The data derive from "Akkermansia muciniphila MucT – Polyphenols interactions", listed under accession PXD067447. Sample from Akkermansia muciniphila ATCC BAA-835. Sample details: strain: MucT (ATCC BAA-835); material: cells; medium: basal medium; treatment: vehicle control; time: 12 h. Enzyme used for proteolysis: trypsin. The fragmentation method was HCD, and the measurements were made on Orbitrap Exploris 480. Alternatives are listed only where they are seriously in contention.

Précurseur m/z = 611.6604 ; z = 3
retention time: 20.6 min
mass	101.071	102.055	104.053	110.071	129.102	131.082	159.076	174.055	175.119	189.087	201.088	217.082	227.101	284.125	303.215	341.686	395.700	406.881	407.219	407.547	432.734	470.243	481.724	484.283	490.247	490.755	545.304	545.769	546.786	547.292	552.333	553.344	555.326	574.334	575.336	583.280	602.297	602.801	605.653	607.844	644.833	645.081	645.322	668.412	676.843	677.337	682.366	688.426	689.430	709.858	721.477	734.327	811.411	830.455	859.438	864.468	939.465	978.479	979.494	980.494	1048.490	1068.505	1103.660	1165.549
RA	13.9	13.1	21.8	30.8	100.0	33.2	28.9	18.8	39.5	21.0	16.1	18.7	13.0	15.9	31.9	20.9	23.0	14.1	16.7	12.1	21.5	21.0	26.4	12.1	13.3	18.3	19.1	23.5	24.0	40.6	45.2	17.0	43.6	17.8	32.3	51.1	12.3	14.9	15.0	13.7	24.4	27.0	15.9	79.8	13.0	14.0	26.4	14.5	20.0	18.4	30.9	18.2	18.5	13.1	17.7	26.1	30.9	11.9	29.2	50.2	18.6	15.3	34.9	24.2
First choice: VRIDAIPEGAEHEQIR
Match confidence: 0.99
Mods: none
Molecular formula: C78H129N25O26
Explained intensity: 33%
Species: Akkermansia muciniphila
Assigned peaks: 101.071 is immonium Q | 102.055 is immonium E | 110.071 is immonium H | 175.119 is y1 | 284.125 is internal-PEG | 341.686 is y5++ | 470.243 is y8++ | 484.283 is b4 | 545.304 is y4 | 555.326 is b5 | 583.280 is y10++ | 605.653 is precursor-H2O+++ | 644.833 is b12++ | 668.412 is b6 | 682.366 is y5 | 811.411 is y6 | 939.465 is y8 | 1068.505 is y9 | 1165.549 is y10